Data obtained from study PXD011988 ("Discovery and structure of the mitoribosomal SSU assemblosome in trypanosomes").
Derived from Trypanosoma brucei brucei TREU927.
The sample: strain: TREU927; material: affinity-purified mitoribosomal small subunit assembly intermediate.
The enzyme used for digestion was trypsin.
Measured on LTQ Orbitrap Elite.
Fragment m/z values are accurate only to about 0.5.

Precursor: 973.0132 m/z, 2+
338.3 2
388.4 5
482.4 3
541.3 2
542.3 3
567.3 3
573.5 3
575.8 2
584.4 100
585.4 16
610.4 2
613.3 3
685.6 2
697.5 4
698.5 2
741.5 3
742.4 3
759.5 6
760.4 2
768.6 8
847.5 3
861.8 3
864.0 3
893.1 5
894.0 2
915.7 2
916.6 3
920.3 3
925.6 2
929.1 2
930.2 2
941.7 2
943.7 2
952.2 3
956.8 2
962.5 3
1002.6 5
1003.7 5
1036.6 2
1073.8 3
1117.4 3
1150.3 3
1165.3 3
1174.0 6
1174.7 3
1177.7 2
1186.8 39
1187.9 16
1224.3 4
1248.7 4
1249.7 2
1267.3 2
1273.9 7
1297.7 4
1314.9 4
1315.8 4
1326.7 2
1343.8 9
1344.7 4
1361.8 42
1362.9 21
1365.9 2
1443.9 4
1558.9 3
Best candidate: ASIVMEQPSSFAIPVVNR (0.99)
Elemental formula: C86H141N23O26S
Monoisotopic mass: 1944.0139 Da
Mass error: -1.0 ppm
Bonds covered: 9 of 17
Source protein: Uncharacterized protein (Tb06.4M18.770, Q584S1)
Protein positions: 287-304
Taxon: Trypanosoma brucei
Neutral mass: 1944.012 Da
Order not fixed by the main ion series: A1-M5, P8-S9, P14-V15, V16-R18
Interpreted peaks: 388.4 y3, 567.3 y5-NH3, 584.4 y5, 585.4 y5 isotope, 697.5 y6, 698.5 y6 isotope, 741.5 b7-H2O, 759.5 b7, 760.4 b7 isotope, 768.6 y7, 915.7 y8, 925.6 b9-H2O, 943.7 b9, 1177.7 b11, 1186.8 y11, 1187.9 y11 isotope, 1248.7 b12, 1249.7 b12 isotope, 1297.7 y12-NH3, 1314.9 y12, 1343.8 b13-H2O, 1361.8 b13, 1362.9 b13 isotope, 1443.9 y13